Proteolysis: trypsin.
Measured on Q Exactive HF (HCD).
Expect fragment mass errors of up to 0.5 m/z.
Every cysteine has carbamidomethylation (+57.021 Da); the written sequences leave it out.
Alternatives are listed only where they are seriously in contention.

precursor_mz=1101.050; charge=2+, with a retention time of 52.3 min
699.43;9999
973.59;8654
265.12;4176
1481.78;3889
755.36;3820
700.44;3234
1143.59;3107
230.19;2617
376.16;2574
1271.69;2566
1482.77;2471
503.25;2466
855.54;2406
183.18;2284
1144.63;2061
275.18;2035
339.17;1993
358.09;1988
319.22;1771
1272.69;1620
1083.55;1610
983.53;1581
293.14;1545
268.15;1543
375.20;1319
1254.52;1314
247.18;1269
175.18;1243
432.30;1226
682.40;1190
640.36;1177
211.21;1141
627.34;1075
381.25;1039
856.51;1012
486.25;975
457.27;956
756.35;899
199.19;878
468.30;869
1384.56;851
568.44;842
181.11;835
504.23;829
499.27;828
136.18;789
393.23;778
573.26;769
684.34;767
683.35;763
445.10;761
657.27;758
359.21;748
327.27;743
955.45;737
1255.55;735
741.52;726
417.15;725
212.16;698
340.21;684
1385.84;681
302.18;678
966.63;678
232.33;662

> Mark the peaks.
immonium Y (136.18) | y1 (175.18) | y2 (232.33) | a2 (265.12) | b2-H2O (275.18) | b2 (293.14) | y3-NH3 (302.18) | y3 (319.22) | b3-H2O (376.16) | y4 (432.30) | y5-NH3 (486.25) | y5 (503.25) | y12-H2O²⁺ (627.34) | y7-NH3 (682.40) | y7 (699.43) | y7+i (700.44) | y14²⁺ (741.52) | y9 (855.54) | y9+i (856.51) | y10-NH3 (966.63) | y10 (983.53) | y11 (1143.59) | y11+i (1144.63) | y12 (1271.69) | y12+i (1272.69) | y14 (1481.78) | y14+i (1482.77)

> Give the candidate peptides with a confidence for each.
EYTQPTPIQCQGVPVALSGR
Confidence in the match: 0.99
Not ruled out: none close

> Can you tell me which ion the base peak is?
You are looking at y7 at m/z 699.43, which corresponds to the last 7 residues (PVALSGR), charge 1+.

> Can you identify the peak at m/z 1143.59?
At m/z 1143.59 the ion is y11, which denotes the last 11 residues (CQGVPVALSGR), charge 1+.

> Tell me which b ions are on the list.
b2.